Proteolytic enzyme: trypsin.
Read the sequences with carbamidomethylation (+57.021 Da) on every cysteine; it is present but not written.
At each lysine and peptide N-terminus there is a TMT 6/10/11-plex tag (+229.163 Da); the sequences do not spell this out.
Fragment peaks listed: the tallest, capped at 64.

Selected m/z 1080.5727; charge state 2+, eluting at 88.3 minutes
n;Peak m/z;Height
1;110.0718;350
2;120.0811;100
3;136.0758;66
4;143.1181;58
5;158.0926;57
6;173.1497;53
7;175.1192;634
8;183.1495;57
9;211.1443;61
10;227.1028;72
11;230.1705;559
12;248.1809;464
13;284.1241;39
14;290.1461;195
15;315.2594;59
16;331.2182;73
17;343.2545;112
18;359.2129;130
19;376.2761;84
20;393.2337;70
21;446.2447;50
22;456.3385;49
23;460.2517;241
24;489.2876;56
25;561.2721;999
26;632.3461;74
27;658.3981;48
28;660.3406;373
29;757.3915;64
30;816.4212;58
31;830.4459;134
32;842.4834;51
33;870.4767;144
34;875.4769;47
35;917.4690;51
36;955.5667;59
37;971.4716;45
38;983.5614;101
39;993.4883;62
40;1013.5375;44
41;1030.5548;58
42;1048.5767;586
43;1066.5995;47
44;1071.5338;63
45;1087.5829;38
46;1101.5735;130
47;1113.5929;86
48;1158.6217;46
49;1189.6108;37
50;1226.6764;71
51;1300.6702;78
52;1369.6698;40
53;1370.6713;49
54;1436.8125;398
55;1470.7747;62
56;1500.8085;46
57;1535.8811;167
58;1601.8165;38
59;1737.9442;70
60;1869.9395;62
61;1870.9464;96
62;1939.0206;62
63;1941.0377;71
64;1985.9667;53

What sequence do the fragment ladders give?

Precursor (2+) at m/z 1080.5727: neutral mass 2159.131 Da.

y ladder, read from the C-terminal end, beginning with water plus a proton (19.018):
y1 175.1192: +156.1014 = R
y2 290.1461: +115.0269 = D
y4 460.2517: +170.1056 = maybe A + V, or G + L/I; order not shown
y 816.4212: +356.1695 = residues not identified by this step
y 917.4690: +101.0478 = T
y 1030.5548: +113.0858 = L/I
y 1500.8085: +470.2537 = residues not identified by this step
Subtract the last y ion from the whole peptide (MH+): 659.33 = residues not identified by this step

Beginning at a proton (1.007), read the b ions from the N-terminus:
b1 359.2129: +358.2056 = E with the terminal +229.16
b2 446.2447: +87.0318 = S
b3 561.2721: +115.0274 = D
b4 660.3406: +99.0685 = V
b5 757.3915: +97.0509 = P
b6 870.4767: +113.0852 = L/I
b7 983.5614: +113.0847 = L/I

Between the cleavages of b 983.5614 and y 1030.5548, by the precursor mass: 147.03 = M(+15.99)

Putting the steps together: ESDVPLLM(ox)LT<gap 356.1695><gap 170.1056>DR. This is not a full sequence. L is written for L/I.

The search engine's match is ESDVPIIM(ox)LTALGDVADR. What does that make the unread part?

The gap of 356.1695 is ALGD, calculated 356.170.
The gap of 170.1056 is VA, calculated 170.106.
Its calculated mass is 2159.135 Da, and the precursor gives 2159.131.

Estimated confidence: 99%
Labelled peaks:
y1+ 175.1192
y2+ 290.1461
y4+ 460.2517
y8+ 816.4212
y9+ 917.4690
y10+ 1030.5548
y14+ 1500.8085
b1+ 359.2129
b2+ 446.2447
b3+ 561.2721
b4+ 660.3406
b5+ 757.3915
b6+ 870.4767
b7+ 983.5614
y1-NH3+ 158.0926
y11-CH4SO+ 1113.5929
y12-CH4SO+ 1226.6764
y14-CH4SO+ 1436.8125
y15-CH4SO+ 1535.8811
y17-CH4SO+ 1737.9442
b8-CH4SO+ 1066.5995
a1+ 331.2182
a4+ 632.3461
a6+ 842.4834
a7+ 955.5667
precursor-CH4SO++ 1048.5767
whole tag 230.1705